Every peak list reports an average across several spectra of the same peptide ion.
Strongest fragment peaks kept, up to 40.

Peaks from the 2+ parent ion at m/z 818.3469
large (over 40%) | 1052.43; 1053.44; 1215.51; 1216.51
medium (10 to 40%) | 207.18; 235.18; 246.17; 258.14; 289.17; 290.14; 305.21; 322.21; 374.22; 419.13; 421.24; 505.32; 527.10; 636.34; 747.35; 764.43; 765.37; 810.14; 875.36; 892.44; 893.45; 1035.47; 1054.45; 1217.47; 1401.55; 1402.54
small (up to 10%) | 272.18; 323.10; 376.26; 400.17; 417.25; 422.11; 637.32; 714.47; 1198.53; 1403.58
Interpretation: YAWYC[+57.0215]QQMMQAR
Match probability: 99%
Calculated monoisotopic mass: 1634.6792 Da
Order not fixed by the main ion series: Y1-A2, A11-R12
Peak identities: [(246.17, "y2 +AR"), (374.22, "y3 +Q"), (505.32, "y4 +M"), (636.34, "y5 +M"), (764.43, "y6 +Q"), (892.44, "y7 +Q"), (1052.43, "y8 +C[+57.0215]"), (1215.51, "y9 +Y"), (1401.55, "y10 +W"), (235.18, "b2 +YA"), (421.24, "b3 +W"), (747.35, "y6-NH3"), (875.36, "y7-NH3"), (1035.47, "y8-NH3"), (1198.53, "y9-NH3"), (207.18, "a2"), (637.32, "y5 13C"), (765.37, "y6 13C"), (893.45, "y7 13C"), (1053.44, "y8 13C"), (1216.51, "y9 13C"), (1402.54, "y10 13C")]

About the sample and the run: Material from Escherichia coli was analysed. Fragmentation by HCD. Expect fragment mass errors of up to 0.5 m/z.